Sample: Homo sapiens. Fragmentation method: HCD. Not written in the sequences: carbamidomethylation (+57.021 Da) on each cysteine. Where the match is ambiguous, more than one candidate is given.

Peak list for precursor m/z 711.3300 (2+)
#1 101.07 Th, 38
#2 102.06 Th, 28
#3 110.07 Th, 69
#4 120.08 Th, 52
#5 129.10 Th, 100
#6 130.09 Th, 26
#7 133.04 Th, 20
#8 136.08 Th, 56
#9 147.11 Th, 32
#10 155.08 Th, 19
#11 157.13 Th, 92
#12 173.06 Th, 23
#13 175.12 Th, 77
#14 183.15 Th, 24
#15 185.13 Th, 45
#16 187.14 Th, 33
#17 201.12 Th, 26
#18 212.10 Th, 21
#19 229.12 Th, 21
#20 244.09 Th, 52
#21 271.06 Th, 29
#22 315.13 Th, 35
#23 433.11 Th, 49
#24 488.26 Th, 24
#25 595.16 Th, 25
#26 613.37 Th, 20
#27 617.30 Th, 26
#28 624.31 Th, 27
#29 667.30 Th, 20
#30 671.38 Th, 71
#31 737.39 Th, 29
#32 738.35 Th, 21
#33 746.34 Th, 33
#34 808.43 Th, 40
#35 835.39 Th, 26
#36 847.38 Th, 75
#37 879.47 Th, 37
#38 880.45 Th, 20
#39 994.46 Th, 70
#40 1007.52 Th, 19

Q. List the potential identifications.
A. ALDGAFTEENRAQ
Confidence: 90%
Alternatives: none found

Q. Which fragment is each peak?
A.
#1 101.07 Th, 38 [immonium Q]
#2 102.06 Th, 28 [immonium E]
#3 110.07 Th, 69 [unknown]
#4 120.08 Th, 52 [immonium F]
#5 129.10 Th, 100 [unknown]
#6 130.09 Th, 26 [unknown]
#7 133.04 Th, 20 [unknown]
#8 136.08 Th, 56 [unknown]
#9 147.11 Th, 32 [unknown]
#10 155.08 Th, 19 [unknown]
#11 157.13 Th, 92 [a2]
#12 173.06 Th, 23 [unknown]
#13 175.12 Th, 77 [unknown]
#14 183.15 Th, 24 [unknown]
#15 185.13 Th, 45 [b2]
#16 187.14 Th, 33 [unknown]
#17 201.12 Th, 26 [unknown]
#18 212.10 Th, 21 [unknown]
#19 229.12 Th, 21 [unknown]
#20 244.09 Th, 52 [DGA internal]
#21 271.06 Th, 29 [unknown]
#22 315.13 Th, 35 [unknown]
#23 433.11 Th, 49 [unknown]
#24 488.26 Th, 24 [y4]
#25 595.16 Th, 25 [unknown]
#26 613.37 Th, 20 [unknown]
#27 617.30 Th, 26 [y5]
#28 624.31 Th, 27 [unknown]
#29 667.30 Th, 20 [y12-NH3++]
#30 671.38 Th, 71 [unknown]
#31 737.39 Th, 29 [unknown]
#32 738.35 Th, 21 [unknown]
#33 746.34 Th, 33 [y6]
#34 808.43 Th, 40 [unknown]
#35 835.39 Th, 26 [unknown]
#36 847.38 Th, 75 [y7]
#37 879.47 Th, 37 [unknown]
#38 880.45 Th, 20 [unknown]
#39 994.46 Th, 70 [y8]
#40 1007.52 Th, 19 [unknown]